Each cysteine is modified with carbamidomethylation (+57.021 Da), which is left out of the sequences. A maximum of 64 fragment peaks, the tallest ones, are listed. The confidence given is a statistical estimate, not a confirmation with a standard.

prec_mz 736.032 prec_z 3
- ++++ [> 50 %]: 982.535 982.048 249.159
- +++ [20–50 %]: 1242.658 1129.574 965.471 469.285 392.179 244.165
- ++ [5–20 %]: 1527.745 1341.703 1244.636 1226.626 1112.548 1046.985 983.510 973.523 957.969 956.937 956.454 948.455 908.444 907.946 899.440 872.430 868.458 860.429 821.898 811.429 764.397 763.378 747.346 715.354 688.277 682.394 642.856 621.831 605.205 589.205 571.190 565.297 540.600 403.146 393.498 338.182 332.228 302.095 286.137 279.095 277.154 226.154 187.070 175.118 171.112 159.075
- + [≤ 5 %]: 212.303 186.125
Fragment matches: 332.228 y3 | 469.285 y4 | 682.394 y6 | 811.429 y7 | 868.458 y8 | 1129.574 y10 | 565.297 y10^2 | 1242.658 y11 | 621.831 y11^2 | 1341.703 y12 | 764.397 y14^2 | 821.898 y15^2 | 872.430 y16^2 | 907.946 y17^2 | 965.471 y18^2 | 1046.985 y19^2 | 277.154 b2 | 392.179 b3 | 1112.548 y10-NH3 | 899.440 y17-NH3^2 | 956.454 y18-H2O^2 | 956.937 y18-NH3^2 | 249.159 a2 | 159.075 DA-CO internal | 187.070 DA internal | 279.095 YD internal | 286.137 GEV internal | 302.095 DGE internal | 403.146 DATD internal | 908.444 y17^2 iso1
Assignment: LYDATDGEVLFNGENVHGKK (confidence 99%)
Matched intensity: 58%
Cleavages seen: 14 of 19
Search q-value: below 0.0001
Source protein: Oligopeptide ABC transporter ATP-binding protein (BATR1942_03370, A0ABN3Z9S8)
Taxon: Bacillus atrophaeus

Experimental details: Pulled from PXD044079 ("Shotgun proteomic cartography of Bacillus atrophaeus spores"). Species sampled: Bacillus atrophaeus ATCC 9372. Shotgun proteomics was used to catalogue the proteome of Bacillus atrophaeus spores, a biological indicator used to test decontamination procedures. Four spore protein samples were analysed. Cleaved with trypsin. Run on Q Exactive HF.